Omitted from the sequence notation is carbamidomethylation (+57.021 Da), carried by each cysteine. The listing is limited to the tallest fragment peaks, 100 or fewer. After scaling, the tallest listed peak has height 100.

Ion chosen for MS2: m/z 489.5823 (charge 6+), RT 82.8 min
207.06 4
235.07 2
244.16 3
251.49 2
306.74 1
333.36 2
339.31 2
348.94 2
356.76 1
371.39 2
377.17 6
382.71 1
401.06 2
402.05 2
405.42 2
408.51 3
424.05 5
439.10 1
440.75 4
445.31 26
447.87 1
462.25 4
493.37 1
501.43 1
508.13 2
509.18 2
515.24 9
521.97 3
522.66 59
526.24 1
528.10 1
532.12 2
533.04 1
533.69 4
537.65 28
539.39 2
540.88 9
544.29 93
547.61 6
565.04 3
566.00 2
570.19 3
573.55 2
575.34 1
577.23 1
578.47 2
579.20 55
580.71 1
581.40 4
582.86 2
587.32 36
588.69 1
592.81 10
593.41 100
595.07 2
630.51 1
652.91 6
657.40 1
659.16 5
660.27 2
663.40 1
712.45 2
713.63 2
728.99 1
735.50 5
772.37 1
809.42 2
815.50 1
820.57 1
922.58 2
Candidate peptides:
  AYFKIHGEPLFSSHMLDLSEEPKKE, firm
Modifications: none
Precursor mass error: +0.8 ppm
Explained intensity: 62%
Bonds covered: 6 of 24
Taxon: Schizosaccharomyces pombe
Precursor neutral mass: 2931.450 Da
Stretches of unproven order: A1-Y2, F3-P9, S13-L16, D17-E25
Interpreted peaks: y9^2+ 537.65, y13^3+ 515.24, y14^3+ 544.29, y15^3+ 593.41, b2 235.07, b9^2+ 522.66, b10^2+ 579.20, a2 207.06

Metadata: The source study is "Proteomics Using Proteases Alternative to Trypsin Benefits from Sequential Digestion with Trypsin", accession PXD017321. This sample is of Schizosaccharomyces pombe OY26 origin. Sample details: strain: oy26; material: whole cell lysate; extract: in-gel digest with GluC. The sample was digested using Glu-C. Spectra were recorded on LTQ Orbitrap Elite using CID fragmentation. Low-resolution MS/MS; allow 0.5 m/z on fragment masses.